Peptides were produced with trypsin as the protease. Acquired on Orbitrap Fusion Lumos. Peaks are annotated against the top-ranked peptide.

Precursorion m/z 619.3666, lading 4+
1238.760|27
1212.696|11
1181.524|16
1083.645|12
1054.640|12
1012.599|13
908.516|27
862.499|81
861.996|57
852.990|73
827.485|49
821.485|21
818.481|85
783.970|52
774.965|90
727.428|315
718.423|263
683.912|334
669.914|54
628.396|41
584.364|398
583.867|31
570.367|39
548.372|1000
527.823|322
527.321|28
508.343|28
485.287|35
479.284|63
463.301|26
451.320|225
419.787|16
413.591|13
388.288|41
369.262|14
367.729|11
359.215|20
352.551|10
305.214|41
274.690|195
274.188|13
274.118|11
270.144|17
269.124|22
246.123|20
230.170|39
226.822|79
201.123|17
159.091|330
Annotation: 451.320 y1 +K(tmtpro); 548.372 y2 +P; 274.690 y2(2+); 367.729 y3(2+) +W; 821.485 y4 +S; 908.516 y5 +S; 369.262 b1(2+) +(tmtpro)-K(tmtpro); 419.787 b2(2+) +T; 463.301 b3(2+) +S; 1054.640 b4 +E; 527.823 b4(2+); 584.364 b5(2+) +L; 1238.760 b6 +A; 683.912 b7(2+) +Q; 727.428 b8(2+) +S; 783.970 b9(2+) +L; 827.485 b10(2+) +S; 359.215 y3-NH3(2+); 718.423 b8-H2O(2+); 774.965 b9-H2O(2+); 818.481 b10-H2O(2+); 861.996 b11-H2O(2+); 201.123 SL internal; 246.123 SW-CO internal; 274.118 SW internal; 159.091 immonium W; 305.214 tag ion; 862.499 b11-H2O(2+) 13C
ID: (tmtpro)-K(tmtpro)TSELAQSLSSWPK(tmtpro) - very strong
Modifications: a TMTpro tag on the N-terminus, a TMTpro tag on K1 and a TMTpro tag on K14
Chemical formula: C93[13C]21H187N21[15N]6O32
Precursor mass error: +0.4 ppm
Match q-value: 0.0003
Measured neutral mass: 2473.437 Da
Order not fixed by the main ion series: none